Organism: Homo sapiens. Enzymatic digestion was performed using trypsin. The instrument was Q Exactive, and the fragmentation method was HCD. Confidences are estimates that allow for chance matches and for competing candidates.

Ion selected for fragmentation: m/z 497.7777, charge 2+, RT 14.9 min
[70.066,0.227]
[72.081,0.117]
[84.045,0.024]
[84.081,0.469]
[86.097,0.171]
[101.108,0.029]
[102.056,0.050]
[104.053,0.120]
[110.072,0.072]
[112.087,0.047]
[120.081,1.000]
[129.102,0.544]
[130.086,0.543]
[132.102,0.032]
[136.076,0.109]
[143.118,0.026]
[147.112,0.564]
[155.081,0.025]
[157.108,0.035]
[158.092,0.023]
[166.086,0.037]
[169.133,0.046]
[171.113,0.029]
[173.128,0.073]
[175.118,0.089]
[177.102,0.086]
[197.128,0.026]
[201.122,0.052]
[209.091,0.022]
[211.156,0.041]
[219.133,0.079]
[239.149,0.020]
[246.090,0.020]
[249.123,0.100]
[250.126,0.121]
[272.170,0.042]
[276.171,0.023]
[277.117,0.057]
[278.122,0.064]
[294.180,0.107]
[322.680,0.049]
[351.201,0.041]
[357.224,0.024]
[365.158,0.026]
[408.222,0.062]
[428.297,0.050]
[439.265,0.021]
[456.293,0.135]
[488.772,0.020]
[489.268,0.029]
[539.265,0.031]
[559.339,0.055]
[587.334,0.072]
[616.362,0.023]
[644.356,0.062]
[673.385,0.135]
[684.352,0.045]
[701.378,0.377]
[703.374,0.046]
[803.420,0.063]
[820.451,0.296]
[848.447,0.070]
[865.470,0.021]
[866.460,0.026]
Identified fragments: 147.112 (y1), 294.180 (y2), 351.201 (y3), 408.222 (y4), 539.265 (y5), 357.224 (b3), 456.293 (b4), 587.334 (b5), 644.356 (b6), 322.680 (b6²⁺), 701.378 (b7), 848.447 (b8), 129.102 (y1-H2O), 130.086 (y1-NH3), 276.171 (y2-H2O), 820.451 (y8-H2O), 239.149 (b2-NH3), 439.265 (b4-NH3), 684.352 (b7-NH3), 428.297 (a4), 559.339 (a5), 616.362 (a6), 673.385 (a7), 488.772 (p-H2O²⁺), 489.268 (p-NH3²⁺), 173.128 (internal-VT-CO), 201.122 (internal-VT), 246.090 (internal-MGG), 72.081 (imm. V), 84.081 (imm. K-NH3), 101.108 (imm. K), 104.053 (imm. M), 112.087 (imm. R-NH3), 120.081 (imm. F)
First choice: RVTVMGGFK - 0.99
Calculated mass: 993.5430 Da
Error: -2.1 ppm
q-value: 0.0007
Protein: Glycoprotein hormones alpha chain (CGA, P01215)
Neutral mass: 993.541 Da
Specificity: one end was not made by the enzyme
Order not fixed by the main ion series: R1-T3